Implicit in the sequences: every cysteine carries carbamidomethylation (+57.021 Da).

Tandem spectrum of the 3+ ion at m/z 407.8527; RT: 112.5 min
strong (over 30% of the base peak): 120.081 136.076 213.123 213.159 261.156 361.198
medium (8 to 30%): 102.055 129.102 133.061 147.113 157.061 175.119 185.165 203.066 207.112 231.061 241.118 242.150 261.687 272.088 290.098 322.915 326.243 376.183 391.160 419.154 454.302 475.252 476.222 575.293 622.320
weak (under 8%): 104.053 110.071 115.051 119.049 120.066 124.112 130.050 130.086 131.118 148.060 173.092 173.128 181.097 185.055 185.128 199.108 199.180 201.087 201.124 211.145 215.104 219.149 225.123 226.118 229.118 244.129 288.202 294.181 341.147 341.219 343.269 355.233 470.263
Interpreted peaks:
m/z 120.08: immonium F
m/z 129.10: y1-H2O+
m/z 130.09: y1-NH3+
m/z 136.08: immonium Y
m/z 147.11: y1+
m/z 185.06: b2-H2O+
m/z 203.07: b2+
m/z 244.13: y2-NH3+
m/z 261.16: y2+
m/z 272.09: b3-H2O+
m/z 290.10: b3+
m/z 376.18: y3+
m/z 419.15: b4-H2O+
m/z 475.25: y4+
m/z 622.32: y5+
Candidate: SDSFYFVDNK - 99%
PTMs: none
Formula: C56H76N12O19
Monoisotopic mass: 1220.5350 Da
Taxon: Homo sapiens
Residues the ladder does not order: S1-D2, F4-Y5

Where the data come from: The specimen is from Homo sapiens. The proteins had been digested by trypsin. For these spectra the fragmentation method was HCD.